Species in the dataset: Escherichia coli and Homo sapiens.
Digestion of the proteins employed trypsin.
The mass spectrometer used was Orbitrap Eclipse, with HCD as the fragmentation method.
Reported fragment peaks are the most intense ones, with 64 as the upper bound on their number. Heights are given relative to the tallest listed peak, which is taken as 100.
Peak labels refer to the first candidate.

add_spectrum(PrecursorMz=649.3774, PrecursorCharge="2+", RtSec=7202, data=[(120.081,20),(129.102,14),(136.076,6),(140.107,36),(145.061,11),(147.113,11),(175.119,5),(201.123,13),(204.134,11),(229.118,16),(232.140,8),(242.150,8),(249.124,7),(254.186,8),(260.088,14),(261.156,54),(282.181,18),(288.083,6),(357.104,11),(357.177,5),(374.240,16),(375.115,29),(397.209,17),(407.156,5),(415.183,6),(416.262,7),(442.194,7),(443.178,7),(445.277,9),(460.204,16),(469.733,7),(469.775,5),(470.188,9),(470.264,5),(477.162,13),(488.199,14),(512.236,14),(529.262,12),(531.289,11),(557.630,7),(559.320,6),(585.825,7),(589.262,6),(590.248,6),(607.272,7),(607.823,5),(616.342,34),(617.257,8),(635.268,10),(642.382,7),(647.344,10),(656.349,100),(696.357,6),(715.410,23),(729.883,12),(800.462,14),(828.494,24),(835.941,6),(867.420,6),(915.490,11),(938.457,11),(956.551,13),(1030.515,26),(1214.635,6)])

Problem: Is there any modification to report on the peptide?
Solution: Modified: yes (propionylation on K6).

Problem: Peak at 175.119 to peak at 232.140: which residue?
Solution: Observed 57.021, residue mass 57.021, matched to glycine (G).

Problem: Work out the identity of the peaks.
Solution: [(828.49, "y7+"), (715.41, "y6+"), (229.12, "b2+"), (201.12, "a2+"), (956.55, "y8+"), (531.29, "y5+"), (232.14, "y2+"), (416.26, "y4+"), (470.26, "b4+"), (175.12, "y1+"), (469.78, "y8-H2O++")]

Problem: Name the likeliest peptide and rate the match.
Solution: IDIQIK[+56.0262]DAIGR, fairly high

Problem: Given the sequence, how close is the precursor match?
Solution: We calculate m/z 649.3774, so the error is +0.1 ppm.

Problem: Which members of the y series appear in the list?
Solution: y1, y2, y4, y5, y6, y7 and y8.

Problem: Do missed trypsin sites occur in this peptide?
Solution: None were missed.